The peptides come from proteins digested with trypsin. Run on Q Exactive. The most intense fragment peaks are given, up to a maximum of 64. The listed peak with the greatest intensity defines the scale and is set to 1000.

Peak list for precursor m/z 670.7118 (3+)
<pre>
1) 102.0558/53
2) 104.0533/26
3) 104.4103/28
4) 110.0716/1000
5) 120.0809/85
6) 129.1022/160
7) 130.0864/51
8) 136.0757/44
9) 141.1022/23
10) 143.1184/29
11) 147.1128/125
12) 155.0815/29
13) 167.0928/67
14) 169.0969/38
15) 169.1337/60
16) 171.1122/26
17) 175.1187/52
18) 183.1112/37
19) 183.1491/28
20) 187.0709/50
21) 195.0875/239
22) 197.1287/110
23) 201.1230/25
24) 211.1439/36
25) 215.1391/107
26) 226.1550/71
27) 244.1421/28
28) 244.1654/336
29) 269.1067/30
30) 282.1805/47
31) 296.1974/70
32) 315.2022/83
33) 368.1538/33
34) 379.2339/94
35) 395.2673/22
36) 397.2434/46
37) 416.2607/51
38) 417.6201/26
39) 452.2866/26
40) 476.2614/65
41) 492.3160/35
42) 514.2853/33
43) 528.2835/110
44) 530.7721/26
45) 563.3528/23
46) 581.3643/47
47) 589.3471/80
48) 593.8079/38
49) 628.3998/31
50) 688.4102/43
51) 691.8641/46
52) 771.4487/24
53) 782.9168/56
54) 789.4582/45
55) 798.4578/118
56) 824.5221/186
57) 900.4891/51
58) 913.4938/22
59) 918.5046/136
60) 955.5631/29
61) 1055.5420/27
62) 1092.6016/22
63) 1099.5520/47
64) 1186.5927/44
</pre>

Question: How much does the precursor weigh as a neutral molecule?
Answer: (m/z − 1.00728) × 3 = 2009.114 Da.

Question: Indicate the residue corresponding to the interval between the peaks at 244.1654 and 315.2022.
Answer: Here the gap is 71.0368, a match for alanine (A) with its residue mass of 71.0371.

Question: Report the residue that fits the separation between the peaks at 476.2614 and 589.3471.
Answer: The difference is 113.0857, which corresponds to leucine or isoleucine (L/I), residue mass 113.0841.

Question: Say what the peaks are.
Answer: {"102.0558": "imm E", "104.0533": "imm M", "110.0716": "imm H", "129.1022": "y1-H2O", "130.0864": "y1-NH3", "141.1022": "int. AP-CO", "147.1128": "y1", "155.0815": "int. GP", "167.0928": "a2", "169.0969": "int. AP", "169.1337": "int. PV-CO", "183.1112": "int. VT-H2O", "183.1491": "int. PL-CO", "195.0875": "b2", "197.1287": "int. PV", "201.1230": "int. VT", "211.1439": "int. PL", "215.1391": "int. TI", "226.1550": "y2-H2O", "244.1654": "y2", "269.1067": "int. HM", "282.1805": "int. PLA", "296.1974": "int. PVV", "315.2022": "y3", "368.1538": "int. TEH", "395.2673": "int. PLAL", "397.2434": "int. PVVT", "476.2614": "b5", "528.2835": "b10^2", "581.3643": "int. PVVTIA", "589.3471": "b6", "593.8079": "b11^2", "628.3998": "y6", "688.4102": "b7", "691.8641": "b13^2", "771.4487": "b8-H2O", "782.9168": "b15-H2O^2", "789.4582": "b8", "824.5221": "y8", "900.4891": "b9-H2O", "918.5046": "b9", "955.5631": "y9", "1186.5927": "b11"}

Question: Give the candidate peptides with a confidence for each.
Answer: HGPLALVTEHMPVVTIAPK, 99%

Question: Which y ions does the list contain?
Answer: y1, y2, y3, y6, y8 and y9.

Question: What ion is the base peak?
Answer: That's imm H at m/z 110.0716, in other words the immonium ion of histidine.